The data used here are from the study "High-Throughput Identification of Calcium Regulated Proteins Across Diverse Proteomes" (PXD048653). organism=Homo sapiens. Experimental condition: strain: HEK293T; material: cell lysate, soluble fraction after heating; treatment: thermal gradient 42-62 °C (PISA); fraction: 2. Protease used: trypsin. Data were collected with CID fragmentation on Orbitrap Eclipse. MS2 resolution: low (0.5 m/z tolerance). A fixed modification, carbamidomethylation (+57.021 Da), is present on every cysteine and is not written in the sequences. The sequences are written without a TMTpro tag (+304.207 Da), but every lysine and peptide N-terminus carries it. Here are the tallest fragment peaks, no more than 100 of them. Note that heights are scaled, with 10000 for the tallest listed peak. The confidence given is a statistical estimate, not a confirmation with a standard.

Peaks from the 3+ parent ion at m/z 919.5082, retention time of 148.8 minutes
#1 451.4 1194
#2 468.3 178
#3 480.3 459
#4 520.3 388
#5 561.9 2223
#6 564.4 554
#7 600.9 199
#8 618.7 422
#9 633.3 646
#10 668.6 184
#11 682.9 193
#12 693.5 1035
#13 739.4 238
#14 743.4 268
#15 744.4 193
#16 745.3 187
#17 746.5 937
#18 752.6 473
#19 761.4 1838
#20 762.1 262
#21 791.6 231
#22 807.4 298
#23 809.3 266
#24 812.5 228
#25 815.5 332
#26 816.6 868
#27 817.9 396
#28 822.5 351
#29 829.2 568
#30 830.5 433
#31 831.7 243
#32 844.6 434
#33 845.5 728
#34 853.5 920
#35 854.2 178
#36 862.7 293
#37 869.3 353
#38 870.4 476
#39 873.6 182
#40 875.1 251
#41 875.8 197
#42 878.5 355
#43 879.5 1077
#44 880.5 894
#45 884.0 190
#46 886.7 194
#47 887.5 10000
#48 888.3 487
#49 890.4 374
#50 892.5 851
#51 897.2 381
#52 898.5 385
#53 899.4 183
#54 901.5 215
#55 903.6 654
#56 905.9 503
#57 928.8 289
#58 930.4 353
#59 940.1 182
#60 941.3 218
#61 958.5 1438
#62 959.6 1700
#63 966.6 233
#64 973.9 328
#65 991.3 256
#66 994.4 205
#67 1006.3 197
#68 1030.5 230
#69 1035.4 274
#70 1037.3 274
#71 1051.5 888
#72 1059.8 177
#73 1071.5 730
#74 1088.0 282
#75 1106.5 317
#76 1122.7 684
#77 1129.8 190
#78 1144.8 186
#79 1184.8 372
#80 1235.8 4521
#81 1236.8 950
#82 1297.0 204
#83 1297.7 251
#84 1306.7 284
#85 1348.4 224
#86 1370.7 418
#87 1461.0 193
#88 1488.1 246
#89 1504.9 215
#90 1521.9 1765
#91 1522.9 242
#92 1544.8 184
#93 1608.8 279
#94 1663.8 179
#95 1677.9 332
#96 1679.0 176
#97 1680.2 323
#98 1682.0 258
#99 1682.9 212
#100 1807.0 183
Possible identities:
1. TNLIVNYLPQNMTQEELK | 0.99
PTMs: only the fixed ones
Bonds covered: 13 of 17
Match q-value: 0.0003
Precursor neutral mass: 2755.503 Da
Annotation: y1 at 451.4 | b2 at 520.3 | b7++ at 561.9 | y2 at 564.4 | b3 at 633.3 | y3 at 693.5 | b4 at 746.5 | y10++ at 761.4 | y11++ at 817.9 | y4 at 822.5 | b5 at 845.5 | b12++ at 853.5 | b6 at 959.6 | y6 at 1051.5 | b16-H2O++ at 1088.0 | b7 at 1122.7 | b8 at 1235.8 | b8 13C at 1236.8 | y10 at 1521.9 | y10 13C at 1522.9 | b13 at 1807.0